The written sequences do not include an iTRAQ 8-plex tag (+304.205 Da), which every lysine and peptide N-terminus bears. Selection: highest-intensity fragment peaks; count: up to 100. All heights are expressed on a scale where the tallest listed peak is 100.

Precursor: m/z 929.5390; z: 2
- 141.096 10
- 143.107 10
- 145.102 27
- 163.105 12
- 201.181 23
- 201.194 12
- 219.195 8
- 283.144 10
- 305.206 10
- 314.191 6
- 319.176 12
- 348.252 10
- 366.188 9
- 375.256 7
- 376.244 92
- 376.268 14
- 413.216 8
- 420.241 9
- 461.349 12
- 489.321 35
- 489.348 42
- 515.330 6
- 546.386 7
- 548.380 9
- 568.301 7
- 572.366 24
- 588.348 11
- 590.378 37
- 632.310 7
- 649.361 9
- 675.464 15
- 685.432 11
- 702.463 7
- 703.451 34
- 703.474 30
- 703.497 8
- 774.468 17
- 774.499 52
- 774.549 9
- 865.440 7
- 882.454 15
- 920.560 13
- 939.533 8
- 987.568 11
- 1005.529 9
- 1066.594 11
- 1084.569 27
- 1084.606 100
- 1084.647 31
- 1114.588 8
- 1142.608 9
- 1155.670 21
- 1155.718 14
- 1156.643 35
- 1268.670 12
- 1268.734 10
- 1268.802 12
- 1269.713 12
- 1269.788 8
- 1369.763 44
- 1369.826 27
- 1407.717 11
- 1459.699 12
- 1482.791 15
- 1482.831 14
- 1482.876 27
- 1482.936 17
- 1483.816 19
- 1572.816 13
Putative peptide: AITLAPNATIVAVGSR [0.99]
Modified residues: only the fixed ones | Precursor error: -19.2 ppm | Intensity explained: 42% | Bonds covered: 9 of 15 | Protein: Uncharacterized protein (Ahy_A05g021779, A0A445CYG4) | Observed mass: 1857.063 Da | Order not shown by the fragments: N7-I10, A12-V13, G14-R16
Labelled peaks: y3+ 319.176, a1+ 348.252, b1+ 376.244, b3-H2O+ 572.366, y6+ 588.348, b3+ 590.378, b4+ 703.474, b5+ 774.499, parent-H2O++ 920.560, y10+ 987.568, y11-H2O+ 1066.594, y11+ 1084.606, y12+ 1155.670, y13+ 1268.734, y14+ 1369.763, b11+ 1369.826, y15+ 1482.876

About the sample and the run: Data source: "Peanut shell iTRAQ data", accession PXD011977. Derived from Arachis hypogaea. Recorded for this sample: run type: fraction series; material: shell; extract: high-pH reversed-phase peptide fraction; itraq channels: mixed treatment conditions. The proteins had been digested by trypsin. Tandem mass spectra were obtained on TripleTOF 5600.